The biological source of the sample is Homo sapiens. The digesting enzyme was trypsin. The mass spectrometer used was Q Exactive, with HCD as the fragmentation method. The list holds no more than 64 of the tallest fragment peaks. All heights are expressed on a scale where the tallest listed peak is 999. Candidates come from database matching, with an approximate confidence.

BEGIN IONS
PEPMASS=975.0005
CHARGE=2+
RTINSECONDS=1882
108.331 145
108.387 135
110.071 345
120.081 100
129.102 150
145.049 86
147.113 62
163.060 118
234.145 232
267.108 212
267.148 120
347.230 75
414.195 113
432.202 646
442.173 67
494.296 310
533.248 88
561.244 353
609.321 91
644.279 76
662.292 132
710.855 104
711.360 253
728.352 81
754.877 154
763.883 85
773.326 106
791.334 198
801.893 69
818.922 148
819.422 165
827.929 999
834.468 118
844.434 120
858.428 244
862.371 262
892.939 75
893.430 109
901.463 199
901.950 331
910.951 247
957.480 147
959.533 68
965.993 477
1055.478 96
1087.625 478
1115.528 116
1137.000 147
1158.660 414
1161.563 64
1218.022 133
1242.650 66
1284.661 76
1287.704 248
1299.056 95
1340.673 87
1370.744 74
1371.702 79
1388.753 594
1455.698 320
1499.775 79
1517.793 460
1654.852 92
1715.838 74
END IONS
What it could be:
  FFHETEAPRPKDFLSK, probability 99%
Modifications: none | Formula: C91H133N23O25 | Calculated monoisotopic mass: 1947.9843 Da | Mass error: +1.1 ppm | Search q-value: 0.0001 | From protein: NADH dehydrogenase [ubiquinone] 1 alpha subcomplex subunit 6 (NDUFA6, P56556) | Observed mass: 1947.986 Da
Assigned peaks: [(110.071, "immonium H"), (120.081, "immonium F"), (129.102, "y1-H2O+"), (147.113, "y1+"), (234.145, "y2+"), (267.108, "internal HE"), (267.148, "a2+"), (347.230, "y3+"), (414.195, "b3-H2O+"), (432.202, "b3+"), (494.296, "y4+"), (533.248, "a4+"), (561.244, "b4+"), (609.321, "y5+"), (644.279, "b5-H2O+"), (662.292, "b5+"), (728.352, "b12++"), (773.326, "b6-H2O+"), (791.334, "b6+"), (801.893, "b13++"), (818.922, "y14-H2O++"), (819.422, "y14-NH3++"), (827.929, "y14++"), (834.468, "y7+"), (858.428, "b14++"), (862.371, "b7+"), (892.939, "b15-H2O++"), (893.430, "b15-NH3++"), (901.463, "y15++"), (901.950, "b15++"), (965.993, "p-H2O++"), (1087.625, "y9+"), (1115.528, "b9+"), (1158.660, "y10+"), (1287.704, "y11+"), (1340.673, "b11+"), (1370.744, "y12-H2O+"), (1388.753, "y12+"), (1455.698, "b12+"), (1499.775, "y13-H2O+"), (1517.793, "y13+"), (1654.852, "y14+"), (1715.838, "b14+")]